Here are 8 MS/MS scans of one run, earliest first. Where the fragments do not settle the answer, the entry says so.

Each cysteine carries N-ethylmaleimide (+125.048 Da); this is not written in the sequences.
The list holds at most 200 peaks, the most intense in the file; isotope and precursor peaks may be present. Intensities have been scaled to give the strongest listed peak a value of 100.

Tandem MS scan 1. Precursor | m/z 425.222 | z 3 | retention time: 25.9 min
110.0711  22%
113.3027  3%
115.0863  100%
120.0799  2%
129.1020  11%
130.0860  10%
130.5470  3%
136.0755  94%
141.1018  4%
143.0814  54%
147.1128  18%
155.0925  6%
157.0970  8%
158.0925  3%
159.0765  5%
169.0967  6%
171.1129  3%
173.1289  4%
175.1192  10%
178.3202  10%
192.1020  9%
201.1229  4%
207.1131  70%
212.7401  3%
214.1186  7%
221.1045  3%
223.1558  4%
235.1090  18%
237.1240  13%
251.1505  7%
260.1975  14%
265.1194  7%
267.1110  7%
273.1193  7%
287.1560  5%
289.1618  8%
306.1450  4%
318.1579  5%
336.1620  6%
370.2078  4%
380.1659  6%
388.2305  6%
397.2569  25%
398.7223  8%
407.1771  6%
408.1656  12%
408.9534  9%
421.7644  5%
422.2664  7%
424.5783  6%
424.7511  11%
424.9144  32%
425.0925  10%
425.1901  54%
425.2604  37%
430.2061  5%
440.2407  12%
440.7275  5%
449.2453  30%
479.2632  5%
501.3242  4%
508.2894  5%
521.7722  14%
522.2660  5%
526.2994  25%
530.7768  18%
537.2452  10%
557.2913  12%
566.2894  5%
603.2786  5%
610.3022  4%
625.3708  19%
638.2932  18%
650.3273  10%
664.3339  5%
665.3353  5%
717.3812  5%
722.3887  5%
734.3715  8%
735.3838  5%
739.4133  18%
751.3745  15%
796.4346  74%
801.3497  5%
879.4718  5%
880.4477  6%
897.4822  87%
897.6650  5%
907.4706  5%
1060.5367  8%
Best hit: AAAYTGNVEHIK
Est. probability: 0.99
Calculated monoisotopic mass: 1272.6463 Da
Explained intensity: 67%
Backbone bonds with an ion: 10 of 11
Observed mass: 1272.644 Da
Specificity: one end was not made by the enzyme
Assignments: 147.11 y1, 260.20 y2, 397.26 y3, 526.30 y4, 625.37 y5, 739.41 y6, 370.21 y6^2, 796.43 y7, 398.72 y7^2, 897.48 y8, 449.25 y8^2, 1060.54 y9, 530.78 y9^2, 566.29 y10^2, 143.08 b2, 214.12 b3, 129.10 y1-H2O, 130.09 y1-NH3, 508.29 y4-H2O, 722.39 y6-NH3, 879.47 y8-H2O, 880.45 y8-NH3, 440.24 y8-H2O^2, 440.73 y8-NH3^2, 521.77 y9-H2O^2, 522.27 y9-NH3^2, 557.29 y10-H2O^2, 115.09 a2, 159.08 int TG, 207.11 int AY-CO, 223.16 int HI-CO, 235.11 int AY, 237.12 int YT-CO, 251.15 int HI, 265.12 int YT, 267.11 int EH, 273.12 int TGN, 306.15 int AAY, 479.26 int VEHI, 110.07 Imm-H, 136.08 Imm-Y

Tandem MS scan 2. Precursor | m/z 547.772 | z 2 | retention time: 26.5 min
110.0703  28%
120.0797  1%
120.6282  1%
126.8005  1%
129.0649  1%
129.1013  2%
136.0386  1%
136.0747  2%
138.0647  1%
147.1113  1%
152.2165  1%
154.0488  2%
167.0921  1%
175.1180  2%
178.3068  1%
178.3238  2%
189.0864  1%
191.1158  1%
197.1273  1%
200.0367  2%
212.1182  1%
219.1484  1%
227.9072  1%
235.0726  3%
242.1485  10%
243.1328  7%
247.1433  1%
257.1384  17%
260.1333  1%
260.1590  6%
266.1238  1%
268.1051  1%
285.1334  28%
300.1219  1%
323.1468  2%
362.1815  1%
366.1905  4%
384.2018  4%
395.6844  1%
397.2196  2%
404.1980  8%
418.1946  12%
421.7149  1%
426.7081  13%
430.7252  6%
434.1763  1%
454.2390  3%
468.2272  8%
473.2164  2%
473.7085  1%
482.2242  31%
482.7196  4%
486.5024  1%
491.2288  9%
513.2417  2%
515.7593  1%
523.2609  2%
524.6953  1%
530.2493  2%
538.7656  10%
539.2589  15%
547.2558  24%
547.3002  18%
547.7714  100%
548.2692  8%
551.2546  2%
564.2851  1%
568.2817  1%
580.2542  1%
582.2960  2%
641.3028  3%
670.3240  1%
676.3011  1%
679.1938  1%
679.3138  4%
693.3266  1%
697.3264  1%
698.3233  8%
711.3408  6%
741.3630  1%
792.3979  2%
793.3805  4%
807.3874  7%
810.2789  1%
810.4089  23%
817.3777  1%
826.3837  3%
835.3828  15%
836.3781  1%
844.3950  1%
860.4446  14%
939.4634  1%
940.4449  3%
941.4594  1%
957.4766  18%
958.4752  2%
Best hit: HFVEQGHQL
Est. probability: 0.99
Calculated monoisotopic mass: 1093.5305 Da
Explained intensity: 70%
Backbone bonds with an ion: 8 of 8
Observed mass: 1093.529 Da
Specificity: one end was not made by the enzyme
Assignments: 260.16 y2, 397.22 y3, 454.24 y4, 582.30 y5, 711.34 y6, 810.41 y7, 957.48 y8, 285.13 b2, 384.20 b3, 513.24 b4, 641.30 b5, 698.32 b6, 835.38 b7, 418.19 b7^2, 482.22 b8^2, 242.15 y2-H2O, 243.13 y2-NH3, 693.33 y6-H2O, 792.40 y7-H2O, 793.38 y7-NH3, 939.46 y8-H2O, 940.44 y8-NH3, 366.19 b3-H2O, 817.38 b7-H2O, 473.22 b8-H2O^2, 473.71 b8-NH3^2, 257.14 a2, 670.32 a6, 807.39 a7, 538.77 parent-H2O^2, 539.26 parent-NH3^2, 547.77 parent^2, 219.15 int FV-CO, 247.14 int FV, 266.12 int HQ, 323.15 int QGH, 110.07 Imm-H, 120.08 Imm-F, 548.27 parent^2+i, 958.48 y8+i

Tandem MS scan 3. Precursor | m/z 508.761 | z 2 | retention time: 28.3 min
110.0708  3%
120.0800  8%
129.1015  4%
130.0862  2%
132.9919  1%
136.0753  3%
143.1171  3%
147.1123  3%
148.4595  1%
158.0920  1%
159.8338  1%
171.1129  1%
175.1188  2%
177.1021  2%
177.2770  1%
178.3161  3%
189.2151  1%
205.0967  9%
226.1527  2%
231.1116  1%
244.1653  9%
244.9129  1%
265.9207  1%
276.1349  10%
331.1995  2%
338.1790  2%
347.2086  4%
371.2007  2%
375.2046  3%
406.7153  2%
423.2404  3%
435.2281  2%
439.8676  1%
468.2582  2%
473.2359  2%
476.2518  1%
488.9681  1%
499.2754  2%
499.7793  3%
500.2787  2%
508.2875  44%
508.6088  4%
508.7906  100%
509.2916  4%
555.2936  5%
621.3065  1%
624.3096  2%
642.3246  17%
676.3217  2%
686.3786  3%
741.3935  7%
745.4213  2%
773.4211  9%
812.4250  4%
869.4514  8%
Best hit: FGAVSSPSHK
Est. probability: 0.99
Calculated monoisotopic mass: 1015.5087 Da
Explained intensity: 33%
Backbone bonds with an ion: 8 of 9
Observed mass: 1015.507 Da
Specificity: one end was not made by the enzyme
Assignments: 147.11 y1, 371.20 y3, 468.26 y4, 555.29 y5, 642.32 y6, 741.39 y7, 812.43 y8, 406.72 y8^2, 869.45 y9, 435.23 y9^2, 205.10 b2, 276.13 b3, 375.20 b4, 129.10 y1-H2O, 130.09 y1-NH3, 624.31 y6-H2O, 177.10 a2, 347.21 a4, 143.12 int AV-CO, 171.11 int AV, 110.07 Imm-H, 120.08 Imm-F

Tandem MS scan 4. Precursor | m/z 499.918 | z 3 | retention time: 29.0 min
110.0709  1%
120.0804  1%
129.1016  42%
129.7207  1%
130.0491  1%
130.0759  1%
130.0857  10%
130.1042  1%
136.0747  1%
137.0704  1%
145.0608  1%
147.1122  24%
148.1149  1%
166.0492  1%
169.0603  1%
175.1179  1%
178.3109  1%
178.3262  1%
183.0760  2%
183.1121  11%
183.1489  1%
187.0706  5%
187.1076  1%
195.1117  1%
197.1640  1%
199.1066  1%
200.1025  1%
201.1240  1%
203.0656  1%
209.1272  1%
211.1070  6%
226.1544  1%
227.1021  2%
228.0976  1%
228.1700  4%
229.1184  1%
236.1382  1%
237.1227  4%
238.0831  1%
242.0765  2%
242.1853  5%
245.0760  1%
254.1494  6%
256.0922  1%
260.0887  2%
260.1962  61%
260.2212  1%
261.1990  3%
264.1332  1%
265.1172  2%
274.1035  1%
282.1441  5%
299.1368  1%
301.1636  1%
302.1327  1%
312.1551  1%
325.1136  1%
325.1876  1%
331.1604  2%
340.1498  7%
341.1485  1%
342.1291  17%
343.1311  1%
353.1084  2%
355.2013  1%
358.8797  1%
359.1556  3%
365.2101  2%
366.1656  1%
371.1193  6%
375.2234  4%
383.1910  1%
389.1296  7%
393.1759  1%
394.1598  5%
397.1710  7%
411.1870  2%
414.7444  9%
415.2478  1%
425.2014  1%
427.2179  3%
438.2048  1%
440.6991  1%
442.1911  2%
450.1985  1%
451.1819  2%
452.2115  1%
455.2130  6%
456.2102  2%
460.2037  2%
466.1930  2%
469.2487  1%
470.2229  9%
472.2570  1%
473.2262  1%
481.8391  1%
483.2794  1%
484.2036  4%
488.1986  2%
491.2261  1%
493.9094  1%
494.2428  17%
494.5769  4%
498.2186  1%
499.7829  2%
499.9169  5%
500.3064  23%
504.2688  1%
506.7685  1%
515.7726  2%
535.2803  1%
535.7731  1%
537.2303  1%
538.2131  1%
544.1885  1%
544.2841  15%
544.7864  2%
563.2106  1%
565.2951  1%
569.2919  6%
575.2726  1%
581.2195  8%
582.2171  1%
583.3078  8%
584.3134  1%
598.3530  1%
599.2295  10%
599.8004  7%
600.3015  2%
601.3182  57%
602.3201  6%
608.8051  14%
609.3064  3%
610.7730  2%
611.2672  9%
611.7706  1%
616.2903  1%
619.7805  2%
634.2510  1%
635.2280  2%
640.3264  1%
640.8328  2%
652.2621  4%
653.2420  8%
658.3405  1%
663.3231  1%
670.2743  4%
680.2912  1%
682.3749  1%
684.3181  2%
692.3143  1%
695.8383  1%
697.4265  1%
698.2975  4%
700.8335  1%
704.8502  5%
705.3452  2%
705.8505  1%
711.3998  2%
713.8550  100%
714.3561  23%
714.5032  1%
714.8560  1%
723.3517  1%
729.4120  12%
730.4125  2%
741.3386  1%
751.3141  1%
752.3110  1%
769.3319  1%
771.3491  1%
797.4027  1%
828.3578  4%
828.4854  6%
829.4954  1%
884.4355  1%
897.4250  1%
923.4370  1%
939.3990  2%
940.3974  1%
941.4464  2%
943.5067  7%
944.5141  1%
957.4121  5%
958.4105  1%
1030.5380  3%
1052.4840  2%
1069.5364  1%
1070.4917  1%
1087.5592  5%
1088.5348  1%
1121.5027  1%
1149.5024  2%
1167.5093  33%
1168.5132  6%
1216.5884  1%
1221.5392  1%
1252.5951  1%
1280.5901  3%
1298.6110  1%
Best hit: AQ(-nh3)VEGSDVKPEDIK
Est. probability: 0.60
Competing matches: another sequence or form - 0.40
Observed mass: 1496.732 Da
Assignments: 147.11 y1, 260.20 y2, 375.22 y3, 504.27 y4, 601.32 y5, 301.16 y5^2, 729.41 y6, 365.21 y6^2, 828.49 y7, 414.74 y7^2, 943.51 y8, 472.26 y8^2, 1030.54 y9, 515.77 y9^2, 1087.56 y10, 544.28 y10^2, 608.81 y11^2, 658.34 y12^2, 713.86 y13^2, 183.08 b2, 282.14 b3, 411.19 b4, 769.33 b8, 897.43 b9, 619.78 b12^2, 129.10 y1-H2O, 130.09 y1-NH3, 242.19 y2-H2O, 583.31 y5-H2O, 711.40 y6-H2O, 506.77 y9-H2O^2, 535.28 y10-H2O^2, 535.77 y10-NH3^2, 599.80 y11-H2O^2, 704.85 y13-H2O^2, 166.05 b2-NH3, 264.13 b3-H2O, 265.12 b3-NH3, 393.18 b4-H2O, 394.16 b4-NH3, 450.20 b5-H2O, 451.18 b5-NH3, 537.23 b6-H2O, 538.21 b6-NH3, 652.26 b7-H2O, 653.24 b7-NH3, 752.31 b8-NH3, 610.77 b12-H2O^2, 611.27 b12-NH3^2, 254.15 a3, 383.19 a4, 741.34 a8, 493.91 parent-H2O^3, 494.24 parent-NH3^3, 499.92 parent^3, 145.06 int GS, 169.06 int EG-H2O, 183.11 int Q(-nh3)V-CO, 187.07 int EG, 199.11 int PE-CO, 201.12 int VE-CO, 203.07 int SD, 211.11 int Q(-nh3)V, 226.15 int KP, 227.10 int PE, 228.17 int VK, 229.12 int VE, 242.08 int GSD-H2O, 245.08 int ED, 256.09 int EGS-H2O, 260.09 int GSD, 274.10 int EGS, 302.13 int SDV, 340.15 int Q(-nh3)VE, 342.13 int PED, 359.16 int GSDV, 389.13 int EGSD, 397.17 int Q(-nh3)VEG, 455.21 int PEDI, 470.22 int KPED, 148.11 y1+i, 261.20 y2+i, 343.13 int PED+i, 415.25 y7^2+i, 494.58 parent-NH3^3+i, 544.79 y10^2+i, 584.31 y5-H2O+i, 600.30 y11-H2O^2+i, 602.32 y5+i, 609.31 y11^2+i, 611.77 b12-NH3^2+i, 705.35 y13-H2O^2+i, 705.85 y13-H2O^2+2i, 714.36 y13^2+i, 714.86 y13^2+2i, 730.41 y6+i, 829.50 y7+i, 944.51 y8+i

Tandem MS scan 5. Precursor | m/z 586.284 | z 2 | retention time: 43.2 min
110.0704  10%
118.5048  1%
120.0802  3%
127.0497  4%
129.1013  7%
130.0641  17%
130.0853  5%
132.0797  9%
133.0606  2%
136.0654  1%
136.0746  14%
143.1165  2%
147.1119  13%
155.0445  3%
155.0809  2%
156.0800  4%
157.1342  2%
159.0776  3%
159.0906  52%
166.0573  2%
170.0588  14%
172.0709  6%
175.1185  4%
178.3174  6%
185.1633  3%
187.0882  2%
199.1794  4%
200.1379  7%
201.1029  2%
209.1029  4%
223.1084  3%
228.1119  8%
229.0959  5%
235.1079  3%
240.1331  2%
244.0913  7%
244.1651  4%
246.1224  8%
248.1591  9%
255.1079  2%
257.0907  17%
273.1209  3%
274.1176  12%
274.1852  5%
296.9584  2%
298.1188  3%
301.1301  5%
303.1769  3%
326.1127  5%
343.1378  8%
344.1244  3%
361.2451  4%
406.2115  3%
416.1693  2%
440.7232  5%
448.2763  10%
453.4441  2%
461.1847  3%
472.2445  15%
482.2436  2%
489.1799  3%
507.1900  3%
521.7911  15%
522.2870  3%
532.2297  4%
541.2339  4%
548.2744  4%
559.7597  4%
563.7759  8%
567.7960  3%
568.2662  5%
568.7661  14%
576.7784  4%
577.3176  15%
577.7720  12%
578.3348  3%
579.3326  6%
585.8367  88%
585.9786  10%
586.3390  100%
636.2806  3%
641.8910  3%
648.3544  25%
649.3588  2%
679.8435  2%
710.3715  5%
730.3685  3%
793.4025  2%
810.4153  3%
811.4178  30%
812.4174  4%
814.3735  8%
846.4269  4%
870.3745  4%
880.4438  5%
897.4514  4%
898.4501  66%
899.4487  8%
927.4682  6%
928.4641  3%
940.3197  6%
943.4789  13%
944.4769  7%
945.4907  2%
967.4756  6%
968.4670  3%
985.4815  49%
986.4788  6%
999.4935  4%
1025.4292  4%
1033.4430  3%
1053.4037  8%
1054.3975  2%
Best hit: WSSYAQ(deam)SLTK
Est. probability: 0.99
Calculated monoisotopic mass: 1170.5557 Da
Explained intensity: 39%
Backbone bonds with an ion: 9 of 9
Observed mass: 1170.553 Da
Assignments: 147.11 y1, 248.16 y2, 361.25 y3, 448.28 y4, 577.32 y5, 648.35 y6, 811.42 y7, 406.21 y7^2, 898.45 y8, 985.48 y9, 274.12 b2, 129.10 y1-H2O, 130.09 y1-NH3, 793.40 y7-H2O, 880.44 y8-H2O, 440.72 y8-H2O^2, 967.48 y9-H2O, 343.14 b3-H2O, 246.12 a2, 577.77 parent-NH3^2, 235.11 int YA, 136.07 Imm-Y, 159.09 Imm-W, 649.36 y6+i, 812.42 y7+i, 899.45 y8+i, 986.48 y9+i

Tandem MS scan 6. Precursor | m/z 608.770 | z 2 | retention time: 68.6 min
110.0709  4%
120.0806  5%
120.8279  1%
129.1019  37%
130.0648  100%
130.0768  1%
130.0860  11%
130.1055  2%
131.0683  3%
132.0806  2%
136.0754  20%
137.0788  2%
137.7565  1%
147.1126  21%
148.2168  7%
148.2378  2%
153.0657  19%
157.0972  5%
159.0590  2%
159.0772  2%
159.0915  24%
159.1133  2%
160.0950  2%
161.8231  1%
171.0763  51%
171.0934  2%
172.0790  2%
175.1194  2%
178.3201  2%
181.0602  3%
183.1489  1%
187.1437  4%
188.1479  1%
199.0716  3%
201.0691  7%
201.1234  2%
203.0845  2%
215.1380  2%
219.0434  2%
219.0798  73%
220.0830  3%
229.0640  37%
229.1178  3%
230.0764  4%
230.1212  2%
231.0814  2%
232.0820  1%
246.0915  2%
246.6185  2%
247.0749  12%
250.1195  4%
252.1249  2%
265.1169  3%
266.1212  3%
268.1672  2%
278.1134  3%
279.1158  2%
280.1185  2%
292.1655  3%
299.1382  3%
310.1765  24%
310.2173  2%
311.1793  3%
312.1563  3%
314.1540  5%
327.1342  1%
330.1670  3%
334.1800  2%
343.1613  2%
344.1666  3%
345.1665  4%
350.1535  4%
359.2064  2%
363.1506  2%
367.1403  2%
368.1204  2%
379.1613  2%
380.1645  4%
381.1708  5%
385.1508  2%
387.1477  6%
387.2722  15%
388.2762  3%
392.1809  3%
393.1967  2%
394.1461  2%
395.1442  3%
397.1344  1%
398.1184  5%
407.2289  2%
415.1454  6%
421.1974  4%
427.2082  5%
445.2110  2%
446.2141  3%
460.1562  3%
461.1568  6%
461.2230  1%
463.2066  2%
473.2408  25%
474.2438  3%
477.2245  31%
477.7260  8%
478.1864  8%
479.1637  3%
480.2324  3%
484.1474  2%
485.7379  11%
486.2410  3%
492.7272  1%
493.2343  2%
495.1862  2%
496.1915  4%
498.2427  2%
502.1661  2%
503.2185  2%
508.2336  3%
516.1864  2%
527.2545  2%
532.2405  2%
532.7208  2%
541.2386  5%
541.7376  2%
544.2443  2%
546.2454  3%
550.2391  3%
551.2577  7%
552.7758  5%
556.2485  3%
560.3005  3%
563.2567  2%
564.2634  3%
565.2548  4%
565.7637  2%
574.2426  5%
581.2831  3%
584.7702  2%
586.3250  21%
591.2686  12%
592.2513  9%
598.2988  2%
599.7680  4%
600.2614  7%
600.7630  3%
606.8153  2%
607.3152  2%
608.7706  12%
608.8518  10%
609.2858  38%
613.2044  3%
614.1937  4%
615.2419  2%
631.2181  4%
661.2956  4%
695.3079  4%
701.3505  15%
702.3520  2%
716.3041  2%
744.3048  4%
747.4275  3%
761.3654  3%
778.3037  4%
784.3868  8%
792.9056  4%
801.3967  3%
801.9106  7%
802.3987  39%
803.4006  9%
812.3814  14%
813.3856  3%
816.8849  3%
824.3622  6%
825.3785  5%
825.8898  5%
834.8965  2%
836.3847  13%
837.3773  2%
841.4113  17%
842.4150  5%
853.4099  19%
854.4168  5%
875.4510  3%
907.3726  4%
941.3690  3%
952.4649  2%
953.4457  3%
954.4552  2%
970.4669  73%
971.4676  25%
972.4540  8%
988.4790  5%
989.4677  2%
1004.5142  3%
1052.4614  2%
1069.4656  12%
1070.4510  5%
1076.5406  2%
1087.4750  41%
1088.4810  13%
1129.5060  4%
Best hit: D(-h2o)MWTDIYYK
Est. probability: 0.75
Competing matches: another sequence or form - 0.25
Observed mass: 1215.525 Da
Assignments: 147.11 y1, 310.18 y2, 473.24 y3, 586.33 y4, 701.35 y5, 802.40 y6, 988.48 y7, 229.06 b2, 415.15 b3, 516.19 b4, 631.22 b5, 744.30 b6, 907.37 b7, 129.10 y1-H2O, 130.09 y1-NH3, 292.17 y2-H2O, 784.39 y6-H2O, 970.47 y7-H2O, 485.74 y7-H2O^2, 551.26 y8-H2O^2, 397.13 b3-H2O, 613.20 b5-H2O, 201.07 a2, 387.15 a3, 716.30 a6, 599.77 parent-H2O^2, 600.26 parent-NH3^2, 608.77 parent^2, 312.16 int TDI-H2O, 330.17 int TDI, 392.18 int DIY, 136.08 Imm-Y, 159.09 Imm-W, 137.08 Imm-Y+i, 160.10 Imm-W+i, 311.18 y2+i, 474.24 y3+i, 486.24 y7-H2O^2+i, 600.76 parent-NH3^2+i, 702.35 y5+i, 803.40 y6+i, 971.47 y7-H2O+i

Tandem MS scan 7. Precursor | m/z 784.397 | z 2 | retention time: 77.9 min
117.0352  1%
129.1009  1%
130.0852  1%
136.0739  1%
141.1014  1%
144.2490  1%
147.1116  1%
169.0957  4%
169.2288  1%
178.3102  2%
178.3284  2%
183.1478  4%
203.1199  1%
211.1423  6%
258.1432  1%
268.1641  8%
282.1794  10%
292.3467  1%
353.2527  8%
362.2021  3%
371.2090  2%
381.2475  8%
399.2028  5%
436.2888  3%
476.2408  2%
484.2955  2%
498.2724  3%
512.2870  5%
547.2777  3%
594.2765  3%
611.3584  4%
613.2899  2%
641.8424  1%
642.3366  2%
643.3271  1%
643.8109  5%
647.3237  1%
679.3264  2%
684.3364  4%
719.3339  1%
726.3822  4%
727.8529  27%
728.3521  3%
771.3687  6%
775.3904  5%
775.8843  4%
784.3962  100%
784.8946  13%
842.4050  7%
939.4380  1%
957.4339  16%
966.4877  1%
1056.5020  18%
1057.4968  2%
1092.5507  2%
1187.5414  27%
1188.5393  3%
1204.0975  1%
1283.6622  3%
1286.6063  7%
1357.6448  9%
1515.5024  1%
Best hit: LPAVMVDASHANSQK
Est. probability: 0.99
Calculated monoisotopic mass: 1566.7824 Da
Explained intensity: 91%
Backbone bonds with an ion: 13 of 14
Observed mass: 1566.779 Da
Specificity: one end was not made by the enzyme
Assignments: 147.11 y1, 362.20 y3, 476.24 y4, 547.28 y5, 684.34 y6, 771.37 y7, 842.41 y8, 957.43 y9, 1056.50 y10, 1187.54 y11, 594.28 y11^2, 1286.61 y12, 643.81 y12^2, 1357.64 y13, 679.33 y13^2, 727.85 y14^2, 211.14 b2, 282.18 b3, 381.25 b4, 512.29 b5, 611.36 b6, 726.38 b7, 1092.55 b11, 129.10 y1-H2O, 130.09 y1-NH3, 258.14 y2-NH3, 719.33 y14-NH3^2, 183.15 a2, 353.25 a4, 484.30 a5, 775.39 parent-H2O^2, 784.40 parent^2, 141.10 int PA-CO, 169.10 int PA, 268.16 int PAV, 399.20 int PAVM, 498.27 int PAVMV, 728.35 y14^2+i, 784.89 parent^2+i, 1057.50 y10+i, 1188.54 y11+i

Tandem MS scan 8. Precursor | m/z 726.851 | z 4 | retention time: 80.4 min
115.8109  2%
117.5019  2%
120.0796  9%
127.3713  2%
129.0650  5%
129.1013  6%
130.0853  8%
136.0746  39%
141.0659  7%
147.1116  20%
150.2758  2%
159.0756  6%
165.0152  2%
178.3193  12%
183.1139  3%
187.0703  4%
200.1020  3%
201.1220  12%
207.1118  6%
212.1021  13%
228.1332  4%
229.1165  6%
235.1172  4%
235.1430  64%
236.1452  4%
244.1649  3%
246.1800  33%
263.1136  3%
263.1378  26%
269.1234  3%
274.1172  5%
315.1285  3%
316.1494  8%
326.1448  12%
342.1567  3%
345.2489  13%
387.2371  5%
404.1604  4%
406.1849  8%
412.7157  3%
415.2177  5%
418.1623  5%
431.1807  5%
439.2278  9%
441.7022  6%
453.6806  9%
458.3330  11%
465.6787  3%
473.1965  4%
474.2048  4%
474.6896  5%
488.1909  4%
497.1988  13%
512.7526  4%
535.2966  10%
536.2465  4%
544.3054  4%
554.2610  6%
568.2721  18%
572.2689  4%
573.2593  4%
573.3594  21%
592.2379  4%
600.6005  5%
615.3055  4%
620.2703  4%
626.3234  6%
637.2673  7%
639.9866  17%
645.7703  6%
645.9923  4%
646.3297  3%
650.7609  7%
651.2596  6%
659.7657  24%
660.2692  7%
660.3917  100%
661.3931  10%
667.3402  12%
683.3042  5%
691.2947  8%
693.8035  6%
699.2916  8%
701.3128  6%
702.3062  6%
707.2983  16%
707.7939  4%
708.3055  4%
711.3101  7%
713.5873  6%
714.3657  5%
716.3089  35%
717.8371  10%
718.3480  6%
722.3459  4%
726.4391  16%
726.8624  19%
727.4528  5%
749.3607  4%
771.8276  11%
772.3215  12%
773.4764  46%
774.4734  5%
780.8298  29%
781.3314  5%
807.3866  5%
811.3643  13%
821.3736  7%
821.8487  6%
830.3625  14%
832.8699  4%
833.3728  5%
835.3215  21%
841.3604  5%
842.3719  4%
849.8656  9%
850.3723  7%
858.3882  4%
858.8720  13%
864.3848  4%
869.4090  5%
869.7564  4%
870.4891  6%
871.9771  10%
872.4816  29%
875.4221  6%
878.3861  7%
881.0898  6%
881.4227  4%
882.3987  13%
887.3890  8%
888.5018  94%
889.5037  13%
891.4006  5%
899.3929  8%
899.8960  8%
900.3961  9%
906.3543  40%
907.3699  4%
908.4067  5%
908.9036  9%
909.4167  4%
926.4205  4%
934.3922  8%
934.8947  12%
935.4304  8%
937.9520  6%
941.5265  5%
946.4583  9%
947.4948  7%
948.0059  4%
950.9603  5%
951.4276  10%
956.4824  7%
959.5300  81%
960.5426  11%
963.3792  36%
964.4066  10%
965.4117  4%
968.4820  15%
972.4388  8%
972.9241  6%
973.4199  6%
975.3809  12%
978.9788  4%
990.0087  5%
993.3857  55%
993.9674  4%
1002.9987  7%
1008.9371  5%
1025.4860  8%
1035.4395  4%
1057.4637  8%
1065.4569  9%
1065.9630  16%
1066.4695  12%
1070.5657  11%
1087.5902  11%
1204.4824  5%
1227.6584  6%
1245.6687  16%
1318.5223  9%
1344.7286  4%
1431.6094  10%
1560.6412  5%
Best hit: YVGSFEQASPNNIEVGTQADLSDLVVK and an aluminium ion in place of three protons (+23.958 Da), position not fixed by the fragments
Est. probability: 0.90
Observed mass: 2903.375 Da
Assignments: 147.11 y1, 246.18 y2, 345.25 y3, 458.33 y4, 573.36 y5, 660.39 y6, 773.48 y7, 387.24 y7^2, 888.50 y8, 959.53 y9, 1087.59 y10, 544.31 y10^2, 1245.67 y12, 1344.73 y13, 263.14 b2, 554.26 b5, 835.32 b7, 906.35 b8, 993.39 b9, 1204.48 b11, 1318.52 b12, 1431.61 b13, 1560.64 b14, 129.10 y1-H2O, 130.09 y1-NH3, 870.49 y8-H2O, 941.53 y9-H2O, 1070.57 y10-NH3, 535.30 y10-H2O^2, 1227.66 y12-H2O, 947.49 y18-H2O^2, 536.25 b5-H2O, 975.38 b9-H2O, 235.14 a2, 722.35 parent-H2O^4, 141.07 int AS-H2O, 159.08 int AS, 183.11 int LS-H2O, 187.07 int AD, 200.10 int QA, 201.12 int LS, 212.10 int PN, 228.13 int NI, 229.12 int EV, 315.13 int QAD, 316.15 int DLS, 326.14 int PNN, 415.22 int SDLV, 439.23 int PNNI, 568.27 int PNNIE, 667.34 int PNNIEV, 120.08 Imm-F, 136.07 Imm-Y, 236.15 a2+i, 661.39 y6+i, 774.47 y7+i, 889.50 y8+i

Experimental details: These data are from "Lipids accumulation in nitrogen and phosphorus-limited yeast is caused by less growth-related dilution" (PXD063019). Species in the dataset: Yarrowia lipolytica and Rhodotorula toruloides. Enzymatic digestion was performed using trypsin. Precursors were fragmented using HCD.